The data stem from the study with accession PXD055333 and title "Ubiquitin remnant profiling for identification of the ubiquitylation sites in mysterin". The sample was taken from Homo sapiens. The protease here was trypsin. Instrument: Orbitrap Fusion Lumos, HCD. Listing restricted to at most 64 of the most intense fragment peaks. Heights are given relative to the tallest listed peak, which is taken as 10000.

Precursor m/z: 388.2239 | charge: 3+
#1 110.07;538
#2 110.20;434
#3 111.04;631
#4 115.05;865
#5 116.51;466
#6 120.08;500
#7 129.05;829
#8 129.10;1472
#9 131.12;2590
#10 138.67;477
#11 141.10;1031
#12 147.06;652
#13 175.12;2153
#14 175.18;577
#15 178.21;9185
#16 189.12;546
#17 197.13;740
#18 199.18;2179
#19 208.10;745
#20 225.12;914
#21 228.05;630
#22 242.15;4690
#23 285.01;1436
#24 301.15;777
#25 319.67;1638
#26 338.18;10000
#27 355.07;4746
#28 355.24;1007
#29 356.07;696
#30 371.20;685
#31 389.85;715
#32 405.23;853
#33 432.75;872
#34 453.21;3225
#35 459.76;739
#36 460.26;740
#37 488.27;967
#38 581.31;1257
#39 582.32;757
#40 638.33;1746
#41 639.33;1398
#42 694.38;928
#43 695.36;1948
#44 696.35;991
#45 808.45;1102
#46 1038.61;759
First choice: LQLIK[GG]DYR
Probability correct: 0.99
Other contenders: nothing close
Calculated mass: 1161.6506 Da
Precursor mass error: -0.6 ppm
Cleavages seen: 6 of 7
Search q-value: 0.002
Neutral mass: 1161.650 Da
Assigned peaks:
338.18 y2
242.15 b2
453.21 y3
175.12 y1
695.36 y4
808.45 y5
355.24 b3
225.12 b2-NH3